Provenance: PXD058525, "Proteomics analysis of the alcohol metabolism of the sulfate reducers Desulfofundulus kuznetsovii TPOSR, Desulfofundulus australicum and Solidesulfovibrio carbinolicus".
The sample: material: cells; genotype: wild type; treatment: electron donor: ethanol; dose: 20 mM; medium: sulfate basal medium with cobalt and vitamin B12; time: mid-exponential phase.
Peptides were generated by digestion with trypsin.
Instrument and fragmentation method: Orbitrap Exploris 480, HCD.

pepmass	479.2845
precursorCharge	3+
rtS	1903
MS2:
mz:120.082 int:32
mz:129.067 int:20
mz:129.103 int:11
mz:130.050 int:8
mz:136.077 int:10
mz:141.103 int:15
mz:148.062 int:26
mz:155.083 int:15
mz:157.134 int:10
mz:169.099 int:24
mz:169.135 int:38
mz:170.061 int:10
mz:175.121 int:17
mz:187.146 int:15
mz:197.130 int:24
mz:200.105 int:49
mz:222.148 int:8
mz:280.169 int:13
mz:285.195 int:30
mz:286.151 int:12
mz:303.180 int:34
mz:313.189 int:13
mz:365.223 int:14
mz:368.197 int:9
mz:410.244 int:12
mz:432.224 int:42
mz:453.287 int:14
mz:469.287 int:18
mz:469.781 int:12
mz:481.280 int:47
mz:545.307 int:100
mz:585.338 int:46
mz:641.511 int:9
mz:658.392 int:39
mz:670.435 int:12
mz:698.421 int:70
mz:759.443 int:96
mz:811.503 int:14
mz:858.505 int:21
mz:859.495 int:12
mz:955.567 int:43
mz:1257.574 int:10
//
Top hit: AGALPAPVTILEQR
Reliability: 99%
Other contenders: none found
Elemental formula: C64H110N18O19; Precursor mass error: +8.5 ppm; Explained intensity: 67%; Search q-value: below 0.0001; From protein: Protein translocase subunit SecD (secD, A0A4P6HNP5)
Peaks accounted for:
- b2, 129.067
- int. PA-CO, 141.103
- int. PA, 169.099
- int. PV-CO, 169.135
- y1, 175.121
- int. PV, 197.130
- b3, 200.105
- a4, 285.195
- y2-NH3, 286.151
- y2, 303.180
- b4, 313.189
- int. PAPV, 365.223
- b5, 410.244
- y3, 432.224
- a6, 453.287
- y8-H2O++, 469.287
- b6, 481.280
- y4, 545.307
- y5, 658.392
- y6, 759.443
- y7, 858.505
- y8, 955.567